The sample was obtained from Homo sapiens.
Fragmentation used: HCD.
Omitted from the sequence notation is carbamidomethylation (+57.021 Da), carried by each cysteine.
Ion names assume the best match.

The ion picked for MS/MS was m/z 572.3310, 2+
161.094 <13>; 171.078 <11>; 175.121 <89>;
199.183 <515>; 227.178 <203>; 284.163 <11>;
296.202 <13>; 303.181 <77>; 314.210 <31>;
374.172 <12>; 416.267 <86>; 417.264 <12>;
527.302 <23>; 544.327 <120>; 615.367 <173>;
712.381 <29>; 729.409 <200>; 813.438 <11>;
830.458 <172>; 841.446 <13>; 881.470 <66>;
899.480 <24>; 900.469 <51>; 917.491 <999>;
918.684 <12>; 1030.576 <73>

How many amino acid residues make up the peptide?
A total of 10 residues.

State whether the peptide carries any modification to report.
No, there is none to report.

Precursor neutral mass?
With 1.00728 as the proton mass, (m/z − 1.00728) × 2 = 1142.647 Da.

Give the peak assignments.
y1 +R (175.121), y2 +Q (303.181), y3 +L (416.267), y4 +Q (544.327), y5 +A (615.367), y6 +N (729.409), y7 +T (830.458), y8 +S (917.491), y9 +L (1030.576), b2 +LL (227.178), b3 +S (314.210), y4-17 (527.302), y6-17 (712.381), y7-17 (813.438), y8-18 (899.480), y8-17 (900.469), b3-18 (296.202), a2 (199.183), internal STNA (374.172)

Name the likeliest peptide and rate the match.
LLSTNAQLQR (secure)

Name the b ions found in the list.
b2 and b3.

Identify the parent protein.
Tektin-2 (TEKT2, Q9UIF3), residues 23 to 32.